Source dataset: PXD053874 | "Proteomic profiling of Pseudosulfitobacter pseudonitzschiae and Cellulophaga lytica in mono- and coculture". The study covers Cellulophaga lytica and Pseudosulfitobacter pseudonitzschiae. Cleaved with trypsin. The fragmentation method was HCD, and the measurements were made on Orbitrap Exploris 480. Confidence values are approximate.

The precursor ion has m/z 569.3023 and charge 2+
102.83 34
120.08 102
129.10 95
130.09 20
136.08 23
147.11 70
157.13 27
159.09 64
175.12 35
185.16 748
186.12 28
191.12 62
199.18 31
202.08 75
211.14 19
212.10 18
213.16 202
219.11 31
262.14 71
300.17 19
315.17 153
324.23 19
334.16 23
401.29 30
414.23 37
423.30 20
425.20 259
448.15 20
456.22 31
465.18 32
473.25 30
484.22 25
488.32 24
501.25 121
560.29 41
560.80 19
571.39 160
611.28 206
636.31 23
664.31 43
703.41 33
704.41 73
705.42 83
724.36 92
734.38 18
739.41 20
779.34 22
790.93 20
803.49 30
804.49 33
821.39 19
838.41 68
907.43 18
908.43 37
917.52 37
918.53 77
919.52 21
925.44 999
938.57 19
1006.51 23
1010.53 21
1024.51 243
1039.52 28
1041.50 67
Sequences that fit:
1. IVSNLWYDK, 0.99
Molecular formula: C54H80N12O15 | Monoisotopic mass: 1136.5866 Da | Error: +3.0 ppm | Matched intensity: 70% | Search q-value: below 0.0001 | Protein: Glyceraldehyde-3-phosphate dehydrogenase, type I (Celly_0009, F0REQ2) | Location: 27-35 | Organism: Cellulophaga lytica | Precursor neutral mass: 1136.590 Da | Stretches of unproven order: none
Ions assigned: {"y7": 925.44, "a2": 185.16, "y3": 425.20, "y8": 1024.51, "y4": 611.28, "b2": 213.16, "int. SNL": 315.17, "int. SNLW": 501.25, "y1-H2O": 129.10, "y5": 724.36, "int. SN": 202.08, "y2": 262.14, "y1": 147.11, "y6": 838.41, "immonium W": 159.09, "b4": 414.23, "int. WYD": 465.18, "y8-H2O": 1006.51, "immonium Y": 136.08, "y1-NH3": 130.09, "y6-NH3": 821.39, "int. LW": 300.17, "y7-H2O": 907.43}